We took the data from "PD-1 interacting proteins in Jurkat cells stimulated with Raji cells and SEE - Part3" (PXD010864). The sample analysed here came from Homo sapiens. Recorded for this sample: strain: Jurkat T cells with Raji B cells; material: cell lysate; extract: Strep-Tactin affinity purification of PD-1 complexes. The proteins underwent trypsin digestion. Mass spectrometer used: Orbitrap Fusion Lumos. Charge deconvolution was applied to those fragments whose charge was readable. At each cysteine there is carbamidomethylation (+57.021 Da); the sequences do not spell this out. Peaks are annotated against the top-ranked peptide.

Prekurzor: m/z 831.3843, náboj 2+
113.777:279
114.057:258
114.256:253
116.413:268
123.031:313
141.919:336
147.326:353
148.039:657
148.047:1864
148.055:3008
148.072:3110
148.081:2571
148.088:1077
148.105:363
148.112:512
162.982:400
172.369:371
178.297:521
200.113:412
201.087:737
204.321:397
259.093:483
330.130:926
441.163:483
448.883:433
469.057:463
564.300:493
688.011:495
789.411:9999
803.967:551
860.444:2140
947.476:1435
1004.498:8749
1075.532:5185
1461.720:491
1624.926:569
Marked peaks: 564.300 (y6); 789.411 (y9); 860.444 (y10); 947.476 (y11); 1004.498 (y12); 1075.532 (y13); 201.087 (b2); 330.130 (b3); 441.163 (b4-H2O); 259.093 (EE internal)
Possible identities:
1. AEEEQAGSAPGAGSTATK (strong, 90%)
Modifications: none
Formula: C66H108N20O30
Theoretical neutral mass: 1660.7540 Da
Precursor error: +0.0 ppm
Matched intensity: 60%
Cleavages seen: 8 of 17
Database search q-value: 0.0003
Source protein: Rho GTPase-activating protein 45 (ARHGAP45, Q92619)